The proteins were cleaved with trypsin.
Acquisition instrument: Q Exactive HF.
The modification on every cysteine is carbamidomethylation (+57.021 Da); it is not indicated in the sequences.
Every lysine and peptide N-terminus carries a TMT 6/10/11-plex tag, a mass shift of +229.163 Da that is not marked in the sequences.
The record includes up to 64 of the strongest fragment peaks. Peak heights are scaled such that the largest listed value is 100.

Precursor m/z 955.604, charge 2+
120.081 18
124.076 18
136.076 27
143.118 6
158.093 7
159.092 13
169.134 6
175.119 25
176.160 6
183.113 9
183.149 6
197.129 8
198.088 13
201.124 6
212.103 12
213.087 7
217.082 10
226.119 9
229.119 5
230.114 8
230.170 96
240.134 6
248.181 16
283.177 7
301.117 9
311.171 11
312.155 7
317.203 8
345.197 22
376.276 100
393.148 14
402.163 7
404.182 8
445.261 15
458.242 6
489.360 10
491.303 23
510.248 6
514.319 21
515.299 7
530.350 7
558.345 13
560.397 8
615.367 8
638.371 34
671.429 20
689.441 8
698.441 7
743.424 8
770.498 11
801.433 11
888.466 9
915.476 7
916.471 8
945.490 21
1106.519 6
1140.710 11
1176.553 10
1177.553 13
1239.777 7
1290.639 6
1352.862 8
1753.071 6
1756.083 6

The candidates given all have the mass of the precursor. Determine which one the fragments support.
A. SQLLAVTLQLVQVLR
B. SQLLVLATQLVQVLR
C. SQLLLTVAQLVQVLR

Answer: B
Per candidate, the matched b and y ions number 7 for A, 10 for B and 7 for C.

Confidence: 0.99
What each peak is: {"158.093": "y1-NH3", "175.119": "y1", "230.170": "whole tag", "317.203": "b1", "445.261": "b2", "514.319": "y9++", "530.350": "a3", "558.345": "b3", "671.429": "b4", "770.498": "b5", "1140.710": "y10", "1239.777": "y11", "1352.862": "y12"}